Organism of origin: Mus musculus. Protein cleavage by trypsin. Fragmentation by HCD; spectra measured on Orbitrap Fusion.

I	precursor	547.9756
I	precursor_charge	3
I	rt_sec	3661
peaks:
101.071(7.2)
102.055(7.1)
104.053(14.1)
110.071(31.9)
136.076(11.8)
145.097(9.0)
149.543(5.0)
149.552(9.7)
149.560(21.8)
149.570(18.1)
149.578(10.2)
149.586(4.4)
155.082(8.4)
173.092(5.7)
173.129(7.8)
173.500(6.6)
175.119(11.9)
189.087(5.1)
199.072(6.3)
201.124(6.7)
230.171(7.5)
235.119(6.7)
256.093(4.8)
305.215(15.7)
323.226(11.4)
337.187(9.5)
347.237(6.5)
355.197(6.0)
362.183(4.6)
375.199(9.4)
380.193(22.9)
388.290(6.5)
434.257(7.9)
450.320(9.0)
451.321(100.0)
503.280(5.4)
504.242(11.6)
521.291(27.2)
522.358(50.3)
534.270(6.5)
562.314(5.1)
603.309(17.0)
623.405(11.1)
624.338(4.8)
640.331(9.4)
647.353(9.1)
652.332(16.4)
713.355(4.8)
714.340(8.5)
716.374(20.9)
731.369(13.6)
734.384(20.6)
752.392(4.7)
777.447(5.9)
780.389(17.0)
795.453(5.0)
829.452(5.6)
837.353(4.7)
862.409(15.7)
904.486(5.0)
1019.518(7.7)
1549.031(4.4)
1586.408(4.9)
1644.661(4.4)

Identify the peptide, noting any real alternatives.
IEHPGLSIGDTAK(tmtpro)
Probability correct: 0.99
Alternatives: -

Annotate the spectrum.
102.055,immonium E
110.071,immonium H
145.097,internal TA-28
155.082,internal PG
173.092,internal TA
173.129,internal LS-28
201.124,internal LS
235.119,internal HP
305.215,intact tag
355.197,internal PGLS
362.183,b3-18
380.193,b3
451.321,y1
522.358,y2
534.270,b5
623.405,y3
647.353,b6
716.374,b7-18
734.384,b7
777.447,y5-18
795.453,y5
829.452,b8-18
904.486,b9
1019.518,b10

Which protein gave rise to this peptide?
High mobility group protein B2 (Hmgb2, P30681), residues 115 to 127.

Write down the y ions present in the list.
y1, y2, y3 and y5.

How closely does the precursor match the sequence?
m/z (calc) = 547.9759; error = -0.5 ppm.

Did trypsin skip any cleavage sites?
Count: 0.